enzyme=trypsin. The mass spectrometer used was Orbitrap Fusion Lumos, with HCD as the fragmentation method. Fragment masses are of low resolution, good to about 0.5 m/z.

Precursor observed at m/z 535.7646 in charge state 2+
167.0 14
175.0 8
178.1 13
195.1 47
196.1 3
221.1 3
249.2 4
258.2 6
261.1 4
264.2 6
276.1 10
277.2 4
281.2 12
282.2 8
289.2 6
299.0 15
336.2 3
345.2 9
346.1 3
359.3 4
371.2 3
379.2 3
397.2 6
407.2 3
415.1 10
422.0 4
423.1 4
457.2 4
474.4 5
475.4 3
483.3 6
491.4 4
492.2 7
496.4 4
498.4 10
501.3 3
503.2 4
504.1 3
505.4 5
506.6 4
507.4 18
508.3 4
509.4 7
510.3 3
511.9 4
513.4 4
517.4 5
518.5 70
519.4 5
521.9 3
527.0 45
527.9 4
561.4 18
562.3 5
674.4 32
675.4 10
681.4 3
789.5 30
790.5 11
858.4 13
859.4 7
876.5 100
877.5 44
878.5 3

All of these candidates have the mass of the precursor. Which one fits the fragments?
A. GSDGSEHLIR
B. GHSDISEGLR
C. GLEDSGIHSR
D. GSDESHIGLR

It's B: GHSDISEGLR. b and y ions with a match: 2 for A, 14 for B, 4 for C and 3 for D.

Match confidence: near certain, 99%
Explained peaks: 345.2 is y3 +GLR, 474.4 is y4 +E, 561.4 is y5 +S, 281.2 is y5++, 674.4 is y6 +I, 789.5 is y7 +D, 876.5 is y8 +S, 507.4 is y9++ +H, 195.1 is b2 +GH, 282.2 is b3 +S, 397.2 is b4 +D, 510.3 is b5 +I, 858.4 is y8-H2O, 498.4 is y9-H2O++, 178.1 is b2-NH3, 264.2 is b3-H2O, 379.2 is b4-H2O, 492.2 is b5-H2O, 167.0 is a2, 527.0 is prec-H2O++, 562.3 is y5 M+1, 675.4 is y6 M+1, 790.5 is y7 M+1, 877.5 is y8 M+1